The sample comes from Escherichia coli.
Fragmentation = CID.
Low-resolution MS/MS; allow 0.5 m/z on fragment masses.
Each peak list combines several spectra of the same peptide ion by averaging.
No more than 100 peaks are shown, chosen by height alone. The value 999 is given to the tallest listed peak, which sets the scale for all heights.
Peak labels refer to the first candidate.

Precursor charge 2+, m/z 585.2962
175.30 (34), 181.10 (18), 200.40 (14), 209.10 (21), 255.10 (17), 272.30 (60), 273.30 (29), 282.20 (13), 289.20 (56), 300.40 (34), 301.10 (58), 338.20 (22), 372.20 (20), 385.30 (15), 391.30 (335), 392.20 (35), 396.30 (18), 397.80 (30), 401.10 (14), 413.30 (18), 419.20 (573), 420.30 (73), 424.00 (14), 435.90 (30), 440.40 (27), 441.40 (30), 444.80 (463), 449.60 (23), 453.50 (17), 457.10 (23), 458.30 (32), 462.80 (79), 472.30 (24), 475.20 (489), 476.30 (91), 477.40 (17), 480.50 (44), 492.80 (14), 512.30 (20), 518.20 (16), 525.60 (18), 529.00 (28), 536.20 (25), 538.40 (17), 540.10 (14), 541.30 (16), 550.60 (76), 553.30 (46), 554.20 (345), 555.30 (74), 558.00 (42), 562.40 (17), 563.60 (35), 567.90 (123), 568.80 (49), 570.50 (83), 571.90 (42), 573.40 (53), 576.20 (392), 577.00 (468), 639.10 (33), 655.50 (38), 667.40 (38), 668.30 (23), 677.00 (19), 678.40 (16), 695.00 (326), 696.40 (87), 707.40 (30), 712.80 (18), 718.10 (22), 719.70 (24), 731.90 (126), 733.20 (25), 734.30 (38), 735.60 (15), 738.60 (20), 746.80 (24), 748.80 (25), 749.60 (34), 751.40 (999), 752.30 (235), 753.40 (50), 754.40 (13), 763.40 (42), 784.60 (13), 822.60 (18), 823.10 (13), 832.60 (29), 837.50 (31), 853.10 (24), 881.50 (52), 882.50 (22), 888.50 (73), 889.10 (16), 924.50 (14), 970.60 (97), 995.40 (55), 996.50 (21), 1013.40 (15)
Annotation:
289.20  y2
475.20  y3
751.40  y5
888.50  y6
444.80  y6++
419.20  b4
881.50  b7
995.40  b8
458.30  y3-NH3
667.40  a6
576.20  prec-H2O++
420.30  b4 isotope
476.30  y3 isotope
752.30  y5 isotope
882.50  b7 isotope
996.50  b8 isotope
Interpretation: Q(-17.03)VAHYLWNR (prob. 99%)
Formula: C55H76N16O13
Matched intensity: 47%
Bond coverage: 5 of 8
From protein: tRNA sulfurtransferase (thiI, P77718)
Position in protein: 222-230
Taxon: Escherichia coli
Residues the ladder does not order: Q1-A3, Y5-L6